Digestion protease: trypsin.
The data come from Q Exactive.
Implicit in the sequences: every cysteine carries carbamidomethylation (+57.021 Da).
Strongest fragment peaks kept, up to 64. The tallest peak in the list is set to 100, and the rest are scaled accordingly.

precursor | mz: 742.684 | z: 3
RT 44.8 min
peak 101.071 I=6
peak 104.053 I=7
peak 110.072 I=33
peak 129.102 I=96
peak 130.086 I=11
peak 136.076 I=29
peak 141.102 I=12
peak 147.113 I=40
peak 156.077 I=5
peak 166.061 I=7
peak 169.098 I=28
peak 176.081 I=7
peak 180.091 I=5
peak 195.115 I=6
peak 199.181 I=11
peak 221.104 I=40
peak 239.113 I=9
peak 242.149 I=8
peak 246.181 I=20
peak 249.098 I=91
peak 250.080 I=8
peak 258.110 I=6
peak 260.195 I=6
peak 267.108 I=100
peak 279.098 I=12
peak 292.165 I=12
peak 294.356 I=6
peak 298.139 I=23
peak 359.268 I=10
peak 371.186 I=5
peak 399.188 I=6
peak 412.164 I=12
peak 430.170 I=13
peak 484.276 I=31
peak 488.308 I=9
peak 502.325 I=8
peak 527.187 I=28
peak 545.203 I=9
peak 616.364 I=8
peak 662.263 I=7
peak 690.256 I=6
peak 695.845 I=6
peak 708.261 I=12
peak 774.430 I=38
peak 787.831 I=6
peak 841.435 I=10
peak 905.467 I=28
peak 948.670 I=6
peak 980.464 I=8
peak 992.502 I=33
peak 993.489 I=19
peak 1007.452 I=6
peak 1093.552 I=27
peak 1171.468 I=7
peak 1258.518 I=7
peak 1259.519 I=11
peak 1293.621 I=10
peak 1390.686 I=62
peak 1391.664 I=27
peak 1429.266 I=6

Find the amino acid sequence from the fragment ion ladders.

The precursor at m/z 742.684 with charge 3+ has a neutral mass of 2225.030 Da.

y ladder, starting at 19.018 for water plus a proton, read from the C-terminus:
y1 147.113: +128.095 = K
y2 246.181: +99.068 = V
y3 359.268: +113.087 = L/I
y4 488.308: +129.040 = E
y5 616.364: +128.056 = Q
y7 774.430: +158.066 = tentatively A + S, or G + T, order unknown
y8 905.467: +131.037 = M
y9 992.502: +87.035 = S
y10 1093.552: +101.050 = T
y12 1293.621: +200.069 = tentatively A + E, order unknown
y13 1390.686: +97.065 = P
Last y ion to whole peptide (MH+): 835.35 = an open gap

b series from the N-terminal end, starting value H+ (1.007):
b2 267.108: +266.101 = tentatively E + H, order unknown
b3 430.170: +163.062 = Y
b4 545.203: +115.033 = D
b5 708.261: +163.058 = Y

Joining the ladders at b 708.261 and y 1390.686: 128.10 = K

Combined: [266.101]YDYKP[200.069]TSM[158.066]QELVK. These steps give only the mass of each gap. L stands for leucine or isoleucine, which have the same mass.

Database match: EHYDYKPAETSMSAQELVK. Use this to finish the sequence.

266.101: EH, 266.102 by calculation
200.069: AE, 200.080 by calculation
158.066: SA, 158.069 by calculation
Its calculated mass is 2225.031 Da, and the precursor gives 2225.030.

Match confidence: 0.99
Peak identities: immonium Q 101.071 | immonium M 104.053 | immonium H 110.072 | y1-H2O 129.102 | y1-NH3 130.086 | immonium Y 136.076 | internal PA-CO 141.102 | y1 147.113 | internal PA 169.098 | a2 239.113 | y2 246.181 | b2-H2O 249.098 | b2 267.108 | internal YD 279.098 | internal YK 292.165 | internal PAE 298.139 | y3 359.268 | internal PAET 399.188 | b3-H2O 412.164 | b3 430.170 | y4 488.308 | b4-H2O 527.187 | b4 545.203 | y5 616.364 | b5-H2O 690.256 | y13(2+) 695.845 | b5 708.261 | y7 774.430 | y15(2+) 841.435 | y8 905.467 | y17(2+) 980.464 | y9 992.502 | y10 1093.552 | y12 1293.621 | y13 1390.686